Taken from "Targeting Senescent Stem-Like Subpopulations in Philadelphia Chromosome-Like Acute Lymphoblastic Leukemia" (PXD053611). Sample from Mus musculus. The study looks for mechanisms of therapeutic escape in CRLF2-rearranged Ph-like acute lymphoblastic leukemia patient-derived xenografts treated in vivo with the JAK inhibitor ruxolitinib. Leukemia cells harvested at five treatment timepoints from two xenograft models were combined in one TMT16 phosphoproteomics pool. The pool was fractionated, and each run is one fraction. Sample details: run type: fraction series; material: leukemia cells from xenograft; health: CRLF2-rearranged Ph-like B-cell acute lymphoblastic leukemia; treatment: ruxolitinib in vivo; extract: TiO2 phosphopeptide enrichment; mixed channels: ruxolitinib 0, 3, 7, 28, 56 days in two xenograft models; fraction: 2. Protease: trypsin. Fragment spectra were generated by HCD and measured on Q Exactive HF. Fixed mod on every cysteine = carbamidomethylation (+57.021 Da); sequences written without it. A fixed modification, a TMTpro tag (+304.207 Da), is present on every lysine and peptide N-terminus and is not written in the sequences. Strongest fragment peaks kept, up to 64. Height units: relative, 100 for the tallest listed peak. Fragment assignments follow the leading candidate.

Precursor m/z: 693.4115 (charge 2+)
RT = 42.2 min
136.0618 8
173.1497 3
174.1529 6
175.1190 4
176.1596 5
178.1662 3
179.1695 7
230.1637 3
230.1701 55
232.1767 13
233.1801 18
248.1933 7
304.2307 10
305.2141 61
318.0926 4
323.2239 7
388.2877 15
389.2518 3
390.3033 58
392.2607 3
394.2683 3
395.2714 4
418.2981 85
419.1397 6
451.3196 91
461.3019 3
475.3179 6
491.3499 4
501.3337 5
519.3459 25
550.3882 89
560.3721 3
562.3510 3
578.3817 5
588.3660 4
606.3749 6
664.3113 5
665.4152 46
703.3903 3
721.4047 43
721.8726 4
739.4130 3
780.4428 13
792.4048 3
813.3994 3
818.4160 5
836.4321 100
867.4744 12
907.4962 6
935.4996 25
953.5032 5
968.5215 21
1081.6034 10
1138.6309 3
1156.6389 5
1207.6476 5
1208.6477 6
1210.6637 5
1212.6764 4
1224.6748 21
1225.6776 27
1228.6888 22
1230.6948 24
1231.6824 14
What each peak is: y1 +K (451.3196), y2 +V (550.3882), y3 +D (665.4152), y4 +D (780.4428), y5 +S (867.4744), y6 +T (968.5215), b1 +L (418.2981), b2 +T (519.3459), b3 +S (606.3749), b4 +D (721.4047), b5 +D (836.4321), b6 +V (935.4996), b2-H2O (501.3337), b3-H2O (588.3660), b4-H2O (703.3903), b5-H2O (818.4160), a1 (390.3033), a2 (491.3499), a3 (578.3817), SDD internal (318.0926), TSDD internal (419.1397), intact tag (305.2141)
Putative peptide: LTSDDVK, probability 99%
Modified residues: only the fixed ones
Formula: C48[13C]14H106N10[15N]4O20
Calculated mass: 1384.8059 Da
Error: +1.8 ppm
Intensity explained: 66%
Bonds covered: 6 of 6
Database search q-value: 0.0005
Source protein: Small ribosomal subunit protein uS15 (Rps13, P62301)
Organism: Mus musculus
Measured neutral mass: 1384.808 Da
Residues whose order the peaks leave open: none